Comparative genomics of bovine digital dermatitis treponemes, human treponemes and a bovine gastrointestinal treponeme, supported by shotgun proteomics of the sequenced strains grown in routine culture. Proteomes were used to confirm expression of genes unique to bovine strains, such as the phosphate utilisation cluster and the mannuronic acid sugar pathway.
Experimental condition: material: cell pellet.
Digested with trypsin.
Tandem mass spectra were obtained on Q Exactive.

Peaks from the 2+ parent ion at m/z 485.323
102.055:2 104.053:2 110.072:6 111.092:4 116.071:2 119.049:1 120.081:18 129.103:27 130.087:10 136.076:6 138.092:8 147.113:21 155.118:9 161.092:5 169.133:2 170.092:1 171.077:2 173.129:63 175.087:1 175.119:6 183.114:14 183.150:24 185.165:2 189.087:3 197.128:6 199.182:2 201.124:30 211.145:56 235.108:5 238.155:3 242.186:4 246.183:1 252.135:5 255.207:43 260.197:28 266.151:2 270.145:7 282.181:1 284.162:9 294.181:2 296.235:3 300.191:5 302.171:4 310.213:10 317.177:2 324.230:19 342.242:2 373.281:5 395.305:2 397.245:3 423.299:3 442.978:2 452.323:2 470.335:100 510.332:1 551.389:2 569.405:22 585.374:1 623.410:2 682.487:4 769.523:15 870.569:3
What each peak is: y1-H2O at 129.103; y1-NH3 at 130.087; y1 at 147.113; TS-CO internal at 161.092; VP-CO internal at 169.133; TS-H2O internal at 171.077; a2 at 173.129; b2-H2O at 183.114; PL-CO internal at 183.150; TS internal at 189.087; VP internal at 197.128; b2 at 201.124; PL internal at 211.145; y2-H2O at 242.186; y2 at 260.197; b3-H2O at 270.145; SIV-H2O internal at 282.181; TSI-H2O internal at 284.162; SIV internal at 300.191; TSI internal at 302.171; IVP internal at 310.213; PLI internal at 324.230; y3 at 373.281; SIVP internal at 397.245; IVPL internal at 423.299; y4-H2O at 452.323; y4 at 470.335; y5 at 569.405; y6 at 682.487; y7 at 769.523; y8 at 870.569
ID: VTSIVPLIK (99%)
Monoisotopic mass: 968.6270 Da | Neutral mass: 968.631 Da | Stretches of unproven order: none